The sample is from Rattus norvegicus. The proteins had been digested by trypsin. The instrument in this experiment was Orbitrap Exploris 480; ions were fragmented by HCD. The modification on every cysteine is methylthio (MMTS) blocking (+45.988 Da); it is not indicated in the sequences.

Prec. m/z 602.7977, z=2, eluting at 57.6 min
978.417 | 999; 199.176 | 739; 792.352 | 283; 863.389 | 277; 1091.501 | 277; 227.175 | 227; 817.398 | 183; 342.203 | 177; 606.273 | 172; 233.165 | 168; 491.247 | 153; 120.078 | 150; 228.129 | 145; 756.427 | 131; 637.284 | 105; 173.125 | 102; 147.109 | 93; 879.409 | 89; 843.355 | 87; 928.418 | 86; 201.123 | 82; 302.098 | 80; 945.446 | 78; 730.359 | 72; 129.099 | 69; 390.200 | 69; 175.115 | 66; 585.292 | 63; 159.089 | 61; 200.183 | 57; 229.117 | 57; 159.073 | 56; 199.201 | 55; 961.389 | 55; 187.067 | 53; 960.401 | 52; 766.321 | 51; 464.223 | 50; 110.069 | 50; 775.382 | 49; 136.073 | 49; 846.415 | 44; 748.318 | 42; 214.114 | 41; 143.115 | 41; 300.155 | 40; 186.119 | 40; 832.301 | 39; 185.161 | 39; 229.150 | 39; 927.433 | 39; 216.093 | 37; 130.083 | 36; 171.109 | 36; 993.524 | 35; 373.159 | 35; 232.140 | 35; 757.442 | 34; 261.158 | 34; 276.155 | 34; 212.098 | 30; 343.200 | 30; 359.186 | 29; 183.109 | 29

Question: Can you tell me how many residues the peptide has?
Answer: 10 residues in total.

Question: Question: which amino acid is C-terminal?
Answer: Lysine, symbol K.

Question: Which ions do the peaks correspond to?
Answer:
ion	m/z
y2+ +EK	276.16
y3+ +N	390.20
y4+ +T	491.25
y5+ +D	606.27
y6+ +W	792.35
y7+ +A	863.39
y8+ +D	978.42
y9+ +L	1091.50
b2+ +IL	227.18
b3+ +D	342.20
y8-H2O+	960.40
y8-NH3+	961.39
internal LD-CO	201.12
internal LD	229.12
internal LDA	300.16

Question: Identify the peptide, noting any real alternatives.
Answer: ILDAWDTNEK, confident, 99%

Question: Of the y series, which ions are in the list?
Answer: y2, y3, y4, y5, y6, y7, y8 and y9.